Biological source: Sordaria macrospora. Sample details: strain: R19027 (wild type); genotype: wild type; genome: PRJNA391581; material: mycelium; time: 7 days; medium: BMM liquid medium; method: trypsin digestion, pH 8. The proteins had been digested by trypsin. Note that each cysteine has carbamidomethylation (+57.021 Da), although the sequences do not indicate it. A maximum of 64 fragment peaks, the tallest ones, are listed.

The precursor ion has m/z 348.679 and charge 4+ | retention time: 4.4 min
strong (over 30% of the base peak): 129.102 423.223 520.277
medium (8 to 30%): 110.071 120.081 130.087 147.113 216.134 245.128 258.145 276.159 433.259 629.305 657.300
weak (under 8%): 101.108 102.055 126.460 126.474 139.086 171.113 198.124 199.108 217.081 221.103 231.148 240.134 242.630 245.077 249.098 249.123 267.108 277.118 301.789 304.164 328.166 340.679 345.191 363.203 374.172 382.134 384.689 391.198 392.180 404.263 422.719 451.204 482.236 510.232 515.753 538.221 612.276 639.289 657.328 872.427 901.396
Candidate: SKFKDEHPFEK
Chance of being right: 99%
Mods: none
Molecular formula: C64H94N16O19
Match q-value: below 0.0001
Species: Sordaria macrospora
Neutral mass: 1390.687 Da
Peak assignments: [(129.10, "y1-H2O"), (520.28, "y4"), (423.22, "y3"), (120.08, "immonium F"), (110.07, "immonium H"), (147.11, "y1"), (130.09, "y1-NH3"), (258.15, "y2-H2O"), (245.13, "internal PF"), (216.13, "b2"), (276.16, "y2"), (510.23, "internal KDEH"), (374.17, "internal PFE"), (102.06, "immonium E"), (267.11, "internal EH"), (382.13, "internal DEH"), (249.12, "internal FE-CO"), (277.12, "internal FE"), (249.10, "internal EH-H2O"), (198.12, "b2-H2O"), (451.20, "y7++"), (363.20, "b3"), (901.40, "y7"), (872.43, "b7"), (345.19, "b3-H2O"), (404.26, "internal KFK"), (217.08, "internal DE-CO"), (657.33, "y5"), (384.69, "y6-H2O++"), (199.11, "b2-NH3"), (391.20, "internal FKD"), (245.08, "internal DE"), (101.11, "immonium K")]